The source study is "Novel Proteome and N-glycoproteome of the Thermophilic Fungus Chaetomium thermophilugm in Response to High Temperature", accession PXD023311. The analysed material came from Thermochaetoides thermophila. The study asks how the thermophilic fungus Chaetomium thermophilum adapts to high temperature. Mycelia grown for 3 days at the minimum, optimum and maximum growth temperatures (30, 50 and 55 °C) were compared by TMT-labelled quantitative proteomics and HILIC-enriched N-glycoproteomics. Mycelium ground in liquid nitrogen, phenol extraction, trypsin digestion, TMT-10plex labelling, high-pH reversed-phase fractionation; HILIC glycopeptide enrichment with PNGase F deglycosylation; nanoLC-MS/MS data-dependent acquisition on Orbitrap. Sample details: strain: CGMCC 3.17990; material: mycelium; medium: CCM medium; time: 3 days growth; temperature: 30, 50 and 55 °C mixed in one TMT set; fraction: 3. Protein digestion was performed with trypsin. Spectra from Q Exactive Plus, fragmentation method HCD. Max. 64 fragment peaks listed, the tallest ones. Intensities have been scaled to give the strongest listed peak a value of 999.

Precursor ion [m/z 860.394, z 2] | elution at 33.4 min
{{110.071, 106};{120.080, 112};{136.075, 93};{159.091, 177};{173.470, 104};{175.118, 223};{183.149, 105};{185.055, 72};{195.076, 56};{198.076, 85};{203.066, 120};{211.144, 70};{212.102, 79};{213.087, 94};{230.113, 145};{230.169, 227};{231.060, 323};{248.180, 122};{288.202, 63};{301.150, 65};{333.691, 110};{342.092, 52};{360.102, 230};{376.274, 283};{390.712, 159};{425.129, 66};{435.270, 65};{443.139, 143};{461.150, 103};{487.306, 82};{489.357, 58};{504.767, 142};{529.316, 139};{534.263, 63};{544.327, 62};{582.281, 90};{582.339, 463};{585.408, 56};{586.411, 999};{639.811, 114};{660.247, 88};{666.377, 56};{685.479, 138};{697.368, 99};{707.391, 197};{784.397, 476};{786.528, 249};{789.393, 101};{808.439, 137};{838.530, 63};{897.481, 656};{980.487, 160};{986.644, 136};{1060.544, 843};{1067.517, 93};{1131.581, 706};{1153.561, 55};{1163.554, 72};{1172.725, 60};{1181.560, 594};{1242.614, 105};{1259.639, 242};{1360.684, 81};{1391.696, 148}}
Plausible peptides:
* DDETQAYLSDFFIR, probability 99%
PTMs: none
Chemical formula: C77H110N18O27
Bonds covered: 12 of 13
Source protein: Importin N-terminal domain-containing protein (CTHT_0036850, G0S7M4)
Position in protein: 984-997
Species: Chaetomium thermophilum
Measured neutral mass: 1718.773 Da
Ion assignments:
- y(1) +R, 175.118
- y(2) +I, 288.202
- y(3) +F, 435.270
- y(4) +F, 582.339
- y(5) +D, 697.368
- y(6) +S, 784.397
- y(7) +L, 897.481
- y(8) +Y, 1060.544
- y(9) +A, 1131.581
- y(10) +Q, 1259.639
- y(11) +T, 1360.684
- b(2) +DD, 231.060
- b(3) +E, 360.102
- b(4) +T, 461.150
- b(6) +QA, 660.247
- y(10)-NH3, 1242.614
- b(3)-H2O, 342.092
- b(4)-H2O, 443.139
- a(2), 203.066
- int TQ-H2O, 212.102
- int TQ, 230.113
- int TQA, 301.150
- F immonium, 120.080
- Y immonium, 136.075